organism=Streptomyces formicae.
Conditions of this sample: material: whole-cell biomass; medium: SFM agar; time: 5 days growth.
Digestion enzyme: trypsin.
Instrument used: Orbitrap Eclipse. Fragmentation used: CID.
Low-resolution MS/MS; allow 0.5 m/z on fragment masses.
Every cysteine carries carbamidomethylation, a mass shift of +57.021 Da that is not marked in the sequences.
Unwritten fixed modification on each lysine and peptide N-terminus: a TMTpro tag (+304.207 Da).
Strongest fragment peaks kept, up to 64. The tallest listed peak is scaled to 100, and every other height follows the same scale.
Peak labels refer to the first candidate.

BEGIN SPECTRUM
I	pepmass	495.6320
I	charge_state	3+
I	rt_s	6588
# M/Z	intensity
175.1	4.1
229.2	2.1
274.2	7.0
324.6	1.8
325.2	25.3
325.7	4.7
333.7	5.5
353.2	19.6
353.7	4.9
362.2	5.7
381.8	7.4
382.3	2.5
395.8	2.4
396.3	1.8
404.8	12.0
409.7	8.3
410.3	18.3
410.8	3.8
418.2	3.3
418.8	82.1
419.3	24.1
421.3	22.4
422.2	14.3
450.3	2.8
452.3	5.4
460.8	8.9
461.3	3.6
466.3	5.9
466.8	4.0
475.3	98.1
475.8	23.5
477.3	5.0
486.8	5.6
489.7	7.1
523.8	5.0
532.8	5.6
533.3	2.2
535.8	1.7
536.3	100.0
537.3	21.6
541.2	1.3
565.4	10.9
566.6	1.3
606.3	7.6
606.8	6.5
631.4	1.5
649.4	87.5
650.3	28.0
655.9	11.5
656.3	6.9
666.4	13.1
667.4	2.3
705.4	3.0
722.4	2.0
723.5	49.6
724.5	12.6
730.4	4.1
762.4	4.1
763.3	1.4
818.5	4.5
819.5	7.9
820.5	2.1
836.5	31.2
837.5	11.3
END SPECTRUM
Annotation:
175.1,y1+ +R
274.2,y2+ +V
421.3,y3+ +F
536.3,y4+ +D
649.4,y5+ +L
325.2,y5++
762.4,y6+ +I
381.8,y6++
819.5,y7+ +G
410.3,y7++
460.8,y8++ +T
452.3,b1+ +F
565.4,b2+ +L
666.4,b3+ +T
723.5,b4+ +G
836.5,b5+ +I
418.8,b5++
475.3,b6++ +L
532.8,b7++ +D
606.3,b8++ +F
655.9,b9++ +V
705.4,b4-H2O+
818.5,b5-H2O+
537.3,y4+ 13C
566.6,b2+ 13C
650.3,y5+ 13C
667.4,b3+ 13C
724.5,b4+ 13C
763.3,y6+ 13C
820.5,y7+ 13C
837.5,b5+ 13C
Matches:
- FLTGILDFVR [99%]
Modified residues: only the fixed ones
Theoretical neutral mass: 1483.8723 Da
Precursor mass error: +1.2 ppm
Intensity explained: 77%
Backbone bonds with an ion: 9 of 9
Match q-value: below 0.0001
Source protein: FAD-binding protein (KY5_6674, A0A291QJE3)
Location: 346-355
Species: Streptomyces formicae
Observed mass: 1483.874 Da